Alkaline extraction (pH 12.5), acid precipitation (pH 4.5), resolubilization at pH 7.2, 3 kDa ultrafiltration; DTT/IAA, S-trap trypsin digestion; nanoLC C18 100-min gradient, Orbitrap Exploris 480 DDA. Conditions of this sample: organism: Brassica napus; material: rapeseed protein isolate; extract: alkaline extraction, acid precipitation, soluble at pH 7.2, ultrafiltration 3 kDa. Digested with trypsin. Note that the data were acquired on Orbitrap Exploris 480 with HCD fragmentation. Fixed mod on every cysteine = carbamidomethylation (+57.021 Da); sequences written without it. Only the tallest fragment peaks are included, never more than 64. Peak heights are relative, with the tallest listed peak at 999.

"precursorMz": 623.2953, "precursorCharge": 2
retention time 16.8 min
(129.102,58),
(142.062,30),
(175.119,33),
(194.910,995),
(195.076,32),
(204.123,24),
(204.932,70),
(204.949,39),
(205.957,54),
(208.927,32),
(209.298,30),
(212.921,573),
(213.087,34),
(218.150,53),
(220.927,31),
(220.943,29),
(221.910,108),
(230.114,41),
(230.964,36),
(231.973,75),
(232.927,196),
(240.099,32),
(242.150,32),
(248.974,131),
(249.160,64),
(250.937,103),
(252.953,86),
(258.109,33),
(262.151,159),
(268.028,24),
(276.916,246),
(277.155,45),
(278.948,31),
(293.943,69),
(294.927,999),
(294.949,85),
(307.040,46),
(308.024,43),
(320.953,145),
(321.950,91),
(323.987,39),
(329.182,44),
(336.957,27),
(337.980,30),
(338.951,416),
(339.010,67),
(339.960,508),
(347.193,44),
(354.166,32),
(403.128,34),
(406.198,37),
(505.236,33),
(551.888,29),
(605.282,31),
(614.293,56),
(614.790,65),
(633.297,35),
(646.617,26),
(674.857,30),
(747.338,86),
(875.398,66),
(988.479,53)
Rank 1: QELQNQQDSR
Est. probability: 90%
Not ruled out: none in contention
PTMs: none | Formula: C48H80N18O21 | Matched intensity: 11% | Bond coverage: 7 of 9 | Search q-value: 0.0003 | Termini: one end was not made by the enzyme
Ion assignments:
(129.102,58) n/a,
(142.062,30) n/a,
(175.119,33) y1,
(194.910,995) n/a,
(195.076,32) n/a,
(204.123,24) n/a,
(204.932,70) n/a,
(204.949,39) n/a,
(205.957,54) n/a,
(208.927,32) n/a,
(209.298,30) n/a,
(212.921,573) n/a,
(213.087,34) n/a,
(218.150,53) n/a,
(220.927,31) n/a,
(220.943,29) n/a,
(221.910,108) n/a,
(230.114,41) a2,
(230.964,36) n/a,
(231.973,75) n/a,
(232.927,196) n/a,
(240.099,32) b2-18,
(242.150,32) n/a,
(248.974,131) n/a,
(249.160,64) n/a,
(250.937,103) n/a,
(252.953,86) n/a,
(258.109,33) b2,
(262.151,159) y2,
(268.028,24) n/a,
(276.916,246) n/a,
(277.155,45) n/a,
(278.948,31) n/a,
(293.943,69) n/a,
(294.927,999) n/a,
(294.949,85) n/a,
(307.040,46) n/a,
(308.024,43) n/a,
(320.953,145) n/a,
(321.950,91) n/a,
(323.987,39) n/a,
(329.182,44) n/a,
(336.957,27) n/a,
(337.980,30) n/a,
(338.951,416) n/a,
(339.010,67) n/a,
(339.960,508) n/a,
(347.193,44) n/a,
(354.166,32) b3-17,
(403.128,34) n/a,
(406.198,37) n/a,
(505.236,33) y4,
(551.888,29) n/a,
(605.282,31) n/a,
(614.293,56) p-18^2,
(614.790,65) p-17^2,
(633.297,35) y5,
(646.617,26) n/a,
(674.857,30) n/a,
(747.338,86) y6,
(875.398,66) y7,
(988.479,53) y8